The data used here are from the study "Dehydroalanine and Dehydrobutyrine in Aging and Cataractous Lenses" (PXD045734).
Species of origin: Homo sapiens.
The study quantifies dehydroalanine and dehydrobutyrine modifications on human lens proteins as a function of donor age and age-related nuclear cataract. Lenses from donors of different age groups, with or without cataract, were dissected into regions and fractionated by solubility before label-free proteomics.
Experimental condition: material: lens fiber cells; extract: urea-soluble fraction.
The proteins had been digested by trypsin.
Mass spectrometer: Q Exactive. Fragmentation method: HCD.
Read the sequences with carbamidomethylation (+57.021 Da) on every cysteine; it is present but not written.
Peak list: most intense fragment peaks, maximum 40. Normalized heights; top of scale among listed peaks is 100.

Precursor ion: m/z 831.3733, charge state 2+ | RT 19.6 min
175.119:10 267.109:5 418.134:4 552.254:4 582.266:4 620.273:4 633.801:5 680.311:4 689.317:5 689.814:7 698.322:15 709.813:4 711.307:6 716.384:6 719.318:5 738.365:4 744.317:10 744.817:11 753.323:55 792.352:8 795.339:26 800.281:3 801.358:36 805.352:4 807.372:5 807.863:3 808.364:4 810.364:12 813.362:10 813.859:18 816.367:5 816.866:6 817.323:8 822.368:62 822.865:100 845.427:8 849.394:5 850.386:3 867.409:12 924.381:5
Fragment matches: y1+ +R at 175.119 | y6+ at 716.384 | y7+ +E[Cation:Na] at 867.409 | y10++ +RQD at 633.801 | y11++ +E at 698.322 | b2+ +HE at 267.109 | b4+ +ER at 552.254 | b5+ +Q at 680.311 | b6+ +D at 795.339 | b12++ at 744.317 | y7-H2O+ at 849.394 | y7-NH3+ at 850.386 | y11-H2O++ at 689.317 | y11-NH3++ at 689.814 | prec-H2O++ at 822.368 | prec-NH3++ at 822.865 | b12++ iso1 at 744.817
Candidate peptides:
1. HEERQDEHGFISR with a sodium ion in place of a proton (+21.982 Da); the site is not settled (0.90)
From protein: Alpha-crystallin B chain (CRYAB, P02511); Location: 104-116; Protein's organism: Homo sapiens; Neutral mass: 1660.732 Da